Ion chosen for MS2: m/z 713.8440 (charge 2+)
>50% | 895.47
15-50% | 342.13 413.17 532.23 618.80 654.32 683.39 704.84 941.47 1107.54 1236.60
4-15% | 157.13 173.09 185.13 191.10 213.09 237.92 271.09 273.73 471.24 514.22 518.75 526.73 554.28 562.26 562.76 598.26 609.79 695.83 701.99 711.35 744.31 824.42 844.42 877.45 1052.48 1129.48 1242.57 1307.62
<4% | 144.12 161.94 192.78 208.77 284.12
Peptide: ALLDRNPDPDEAT (prob. 0.99)
Modified residues: none
Error: -0.1 ppm
Matched intensity: 76%
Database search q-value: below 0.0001
Precursor neutral mass: 1425.673 Da
Residues the ladder does not order: A1-L2, D4-N6, P7-D8, P9-D10
Labelled peaks: 191.10 -> y2; 532.23 -> y5; 744.31 -> y7; 1129.48 -> y10; 1242.57 -> y11; 185.13 -> b2; 683.39 -> b6; 895.47 -> b8; 1107.54 -> b10; 554.28 -> b10++; 1236.60 -> b11; 618.80 -> b11++; 1307.62 -> b12; 654.32 -> b12++; 173.09 -> y2-H2O; 514.22 -> y5-H2O; 877.45 -> b8-H2O; 609.79 -> b11-H2O++; 157.13 -> a2; 704.84 -> precursor-H2O++; 213.09 -> int. PD; 342.13 -> int. PDE; 413.17 -> int. PDEA

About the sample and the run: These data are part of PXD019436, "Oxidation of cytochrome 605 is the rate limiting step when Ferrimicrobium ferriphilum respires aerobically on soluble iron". Sample origin: Ferrimicrobium acidiphilum DSM 19497. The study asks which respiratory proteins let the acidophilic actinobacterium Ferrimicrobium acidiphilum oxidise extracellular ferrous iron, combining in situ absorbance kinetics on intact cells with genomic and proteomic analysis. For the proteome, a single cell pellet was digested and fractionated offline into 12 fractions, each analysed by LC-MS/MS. The digesting enzyme was trypsin. Fragmentation by HCD; spectra measured on Orbitrap Fusion.